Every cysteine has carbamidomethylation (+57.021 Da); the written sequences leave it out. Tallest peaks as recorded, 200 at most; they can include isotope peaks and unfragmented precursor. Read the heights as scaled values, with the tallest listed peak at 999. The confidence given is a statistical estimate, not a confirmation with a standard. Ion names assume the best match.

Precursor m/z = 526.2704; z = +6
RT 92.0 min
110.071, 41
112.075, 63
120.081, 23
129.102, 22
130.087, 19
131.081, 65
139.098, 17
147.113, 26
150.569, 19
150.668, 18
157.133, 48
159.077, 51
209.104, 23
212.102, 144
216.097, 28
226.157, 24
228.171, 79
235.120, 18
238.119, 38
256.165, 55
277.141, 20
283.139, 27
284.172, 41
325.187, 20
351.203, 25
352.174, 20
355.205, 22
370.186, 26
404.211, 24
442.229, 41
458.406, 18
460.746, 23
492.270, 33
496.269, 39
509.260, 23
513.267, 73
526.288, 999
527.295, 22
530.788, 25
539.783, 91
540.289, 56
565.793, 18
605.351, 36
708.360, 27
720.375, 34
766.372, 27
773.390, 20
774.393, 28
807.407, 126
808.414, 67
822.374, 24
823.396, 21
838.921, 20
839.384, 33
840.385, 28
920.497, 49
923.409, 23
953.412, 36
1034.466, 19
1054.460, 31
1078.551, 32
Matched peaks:
147.113  y(1)
284.172  y(2)
355.205  y(3)
492.270  y(4)
605.351  y(5)
720.375  y(6)
807.407  y(7)
404.211  y(7)²⁺
920.497  y(8)
460.746  y(8)²⁺
496.269  y(9)²⁺
1078.551  y(10)
539.783  y(10)²⁺
256.165  b(2)
442.229  b(4)
513.267  b(5)
130.087  y(1)-NH3
352.174  y(6)-NH3²⁺
530.788  y(10)-H2O²⁺
708.360  b(14)-H2O²⁺
766.372  b(15)-NH3²⁺
129.102  a(1)
228.171  a(2)
131.081  int(SA-CO)
159.077  int(SA)
209.104  int(AH)
212.102  int(PN)
216.097  int(TN)
283.139  int(PNA)
110.071  immonium H
540.289  y(10)²⁺ isotope
808.414  y(7) isotope
Candidate peptides: {"K[Formyl]VADALTNAVAHVDDMPNALSALSDLHAHK": "40%"}
Measured neutral mass: 3151.579 Da

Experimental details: Derived from Homo sapiens. enzyme=trypsin. The technique used to fragment the peptides was HCD.